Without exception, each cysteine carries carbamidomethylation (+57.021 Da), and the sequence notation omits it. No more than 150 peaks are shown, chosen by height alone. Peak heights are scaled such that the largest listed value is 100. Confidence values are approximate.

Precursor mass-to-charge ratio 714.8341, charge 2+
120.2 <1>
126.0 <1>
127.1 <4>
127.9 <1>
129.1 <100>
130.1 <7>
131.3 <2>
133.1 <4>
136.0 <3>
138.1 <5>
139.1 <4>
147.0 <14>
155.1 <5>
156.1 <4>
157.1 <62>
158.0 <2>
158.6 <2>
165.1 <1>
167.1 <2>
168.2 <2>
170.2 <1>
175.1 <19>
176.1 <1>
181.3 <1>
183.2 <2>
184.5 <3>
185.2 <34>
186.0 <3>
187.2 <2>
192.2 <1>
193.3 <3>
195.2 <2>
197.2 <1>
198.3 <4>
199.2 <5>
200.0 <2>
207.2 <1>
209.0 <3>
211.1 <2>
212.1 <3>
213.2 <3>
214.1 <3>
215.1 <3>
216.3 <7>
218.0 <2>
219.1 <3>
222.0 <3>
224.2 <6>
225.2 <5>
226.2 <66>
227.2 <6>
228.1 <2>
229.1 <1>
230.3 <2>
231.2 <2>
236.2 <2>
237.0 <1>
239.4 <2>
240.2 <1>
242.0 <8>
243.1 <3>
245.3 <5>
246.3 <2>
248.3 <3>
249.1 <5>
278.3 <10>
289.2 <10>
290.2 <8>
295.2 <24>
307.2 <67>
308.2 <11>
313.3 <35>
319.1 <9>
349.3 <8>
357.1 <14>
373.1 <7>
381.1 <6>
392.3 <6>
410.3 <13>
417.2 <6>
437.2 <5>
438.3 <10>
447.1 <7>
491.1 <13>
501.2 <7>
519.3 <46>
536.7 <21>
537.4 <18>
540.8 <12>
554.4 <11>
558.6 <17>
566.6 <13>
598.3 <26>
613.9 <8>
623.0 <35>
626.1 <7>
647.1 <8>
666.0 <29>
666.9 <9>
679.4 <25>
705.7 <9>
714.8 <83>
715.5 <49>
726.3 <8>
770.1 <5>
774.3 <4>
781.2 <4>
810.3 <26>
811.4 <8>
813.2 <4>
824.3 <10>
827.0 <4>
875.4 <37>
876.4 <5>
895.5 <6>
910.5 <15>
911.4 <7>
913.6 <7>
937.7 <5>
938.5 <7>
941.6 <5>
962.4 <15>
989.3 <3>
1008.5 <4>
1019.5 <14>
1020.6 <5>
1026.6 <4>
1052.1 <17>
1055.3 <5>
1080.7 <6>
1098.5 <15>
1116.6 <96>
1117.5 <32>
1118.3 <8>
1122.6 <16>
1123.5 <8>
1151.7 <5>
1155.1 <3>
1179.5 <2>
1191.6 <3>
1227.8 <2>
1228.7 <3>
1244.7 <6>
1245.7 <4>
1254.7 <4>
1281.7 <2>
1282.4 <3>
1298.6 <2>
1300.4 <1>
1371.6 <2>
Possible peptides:
1. SPKPGSPVCPDCK	99%
Modified residues: only the fixed ones; Elemental formula: C59H97N17O20S2; Calculated monoisotopic mass: 1427.6537 Da; Intensity explained: 47%; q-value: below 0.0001; Order not fixed by the main ion series: S1-P2, P7-V8, P10-D11
Annotation: y1 at 147.0, y2 at 307.2, y4 at 519.3, y5 at 679.4, y7 at 875.4, y7(2+) at 438.3, y8 at 962.4, y9 at 1019.5, y10 at 1116.6, y11 at 1244.7, y11(2+) at 623.0, b2 at 185.2, b3 at 313.3, b4 at 410.3, b6 at 554.4, b9 at 910.5, b11 at 1122.6, y1-H2O at 129.1, y2-H2O at 289.2, y10-H2O at 1098.5, b2-H2O at 167.1, b3-H2O at 295.2, b4-H2O at 392.3, a2 at 157.1, y7 13C at 876.4, b9 13C at 911.4, y9 13C at 1020.6, y10 13C at 1117.5, b11 13C at 1123.5, y11 13C at 1245.7

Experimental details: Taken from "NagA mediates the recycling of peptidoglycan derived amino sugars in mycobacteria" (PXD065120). The sample was prepared from Mycolicibacterium smegmatis. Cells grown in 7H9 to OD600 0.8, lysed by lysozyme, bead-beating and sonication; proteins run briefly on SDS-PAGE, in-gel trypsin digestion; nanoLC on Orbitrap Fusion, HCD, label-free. Conditions of this sample: material: whole cells; medium: Middlebrook 7H9; time: mid-exponential phase (OD600 0.8); genotype: wild type. Proteins were subjected to digestion with trypsin. The instrument was Orbitrap Fusion. The fragment scans are low resolution (about ±0.5 m/z).